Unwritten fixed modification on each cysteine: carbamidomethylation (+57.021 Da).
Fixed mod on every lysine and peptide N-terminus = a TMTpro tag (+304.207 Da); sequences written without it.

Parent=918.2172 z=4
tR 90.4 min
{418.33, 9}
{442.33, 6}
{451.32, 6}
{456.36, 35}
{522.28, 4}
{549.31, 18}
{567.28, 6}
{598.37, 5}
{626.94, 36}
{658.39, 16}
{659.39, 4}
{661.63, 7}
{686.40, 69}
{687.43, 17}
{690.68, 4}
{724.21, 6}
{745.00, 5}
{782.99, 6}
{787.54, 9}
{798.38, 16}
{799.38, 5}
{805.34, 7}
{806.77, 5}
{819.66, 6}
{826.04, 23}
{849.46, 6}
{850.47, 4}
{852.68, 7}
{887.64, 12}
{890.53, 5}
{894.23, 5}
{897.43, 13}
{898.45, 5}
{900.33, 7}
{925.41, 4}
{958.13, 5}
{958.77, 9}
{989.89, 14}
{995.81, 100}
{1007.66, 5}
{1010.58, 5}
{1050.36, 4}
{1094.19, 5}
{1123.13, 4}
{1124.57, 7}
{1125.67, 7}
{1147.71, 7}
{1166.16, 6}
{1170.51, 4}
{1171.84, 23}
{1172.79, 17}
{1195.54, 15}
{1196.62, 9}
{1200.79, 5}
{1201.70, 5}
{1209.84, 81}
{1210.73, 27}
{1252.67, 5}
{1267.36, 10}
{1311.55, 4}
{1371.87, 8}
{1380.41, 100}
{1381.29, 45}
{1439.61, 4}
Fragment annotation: 418.33 = b1 | 456.36 = b5++ | 522.28 = y4 | 549.31 = b2 | 598.37 = y10++ | 626.94 = b8++ | 658.39 = a3 | 686.40 = b3 | 687.43 = b3 13C | 787.54 = b15+++ | 798.38 = y6 | 799.38 = y6 13C | 826.04 = b16+++ | 887.64 = b18+++ | 897.43 = y7 | 898.45 = y7 13C | 995.81 = y23+++ | 1010.58 = y8 | 1124.57 = y9 | 1171.84 = b15-H2O++ | 1195.54 = y10 | 1196.62 = y10 13C | 1209.84 = y18++ | 1252.67 = b8 | 1267.36 = y19++ | 1380.41 = y21++
Candidate sequences:
  LMHPQPEDPAKESYQDANLVFEEFAR 99%
Formula: C152[13C]14H251N37[15N]4O50S
Matched intensity: 69%
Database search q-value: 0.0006
From protein: S-arrestin (SAG, P10523)
Position in protein: 359-384
Protein's organism: Homo sapiens
Measured neutral mass: 3668.840 Da
Residues whose order the peaks leave open: P4-Q5, P6-E7, P9-Q15, F21-E22, E23-R26

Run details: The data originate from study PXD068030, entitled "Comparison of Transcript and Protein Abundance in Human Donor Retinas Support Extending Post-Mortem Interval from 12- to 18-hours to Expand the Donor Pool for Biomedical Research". The sample is from Homo sapiens. Sample details: material: retina (macular punch inferior to fovea); mixed in multiplex: post-mortem interval 12 h and 18 h, 7 donors; fraction: high pH fraction 26% acetonitrile. The enzyme used for digestion was trypsin. Precursors were fragmented using CID; instrument: Orbitrap Eclipse. Expect fragment mass errors of up to 0.5 m/z.